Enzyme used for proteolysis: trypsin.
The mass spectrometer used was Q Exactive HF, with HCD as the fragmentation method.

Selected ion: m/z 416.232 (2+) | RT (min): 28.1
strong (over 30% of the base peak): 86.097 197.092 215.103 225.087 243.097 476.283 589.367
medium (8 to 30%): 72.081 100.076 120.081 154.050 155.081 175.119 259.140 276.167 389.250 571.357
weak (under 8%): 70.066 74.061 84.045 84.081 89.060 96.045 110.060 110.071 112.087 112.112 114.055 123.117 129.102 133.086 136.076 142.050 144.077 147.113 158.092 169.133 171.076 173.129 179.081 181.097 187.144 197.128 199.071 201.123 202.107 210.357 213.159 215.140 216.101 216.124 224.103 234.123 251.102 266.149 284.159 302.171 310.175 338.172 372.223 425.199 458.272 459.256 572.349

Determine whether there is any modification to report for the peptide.
Yes, as follows: an acetaldehyde adduct on the N-terminus.

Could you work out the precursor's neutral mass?
Using (m/z − 1.00728) × 2, the mass is 830.449 Da.

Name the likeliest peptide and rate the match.
[+26.0157]-DTLSITR
Est. probability: 85%
Competing matches: nothing close

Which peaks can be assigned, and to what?
175.119 -> y1 | 276.167 -> y2 | 389.250 -> y3 | 476.283 -> y4 | 589.367 -> y5 | 142.050 -> b1 | 243.097 -> b2 | 158.092 -> y1-NH3 | 259.140 -> y2-NH3 | 372.223 -> y3-NH3 | 458.272 -> y4-H2O | 459.256 -> y4-NH3 | 571.357 -> y5-H2O | 225.087 -> b2-H2O | 338.172 -> b3-H2O | 425.199 -> b4-H2O | 114.055 -> a1 | 215.103 -> a2 | 173.129 -> internal LS-CO | 187.144 -> internal TL-CO | 197.128 -> internal TL-H2O | 201.123 -> internal LS | 215.140 -> internal TL | 284.159 -> internal TLS-H2O | 302.171 -> internal TLS | 74.061 -> T immonium | 86.097 -> L/I immonium | 112.087 -> R-NH3 immonium

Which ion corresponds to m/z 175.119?
m/z 175.119 is due to y1, that is, the last residue (R), charge 1+.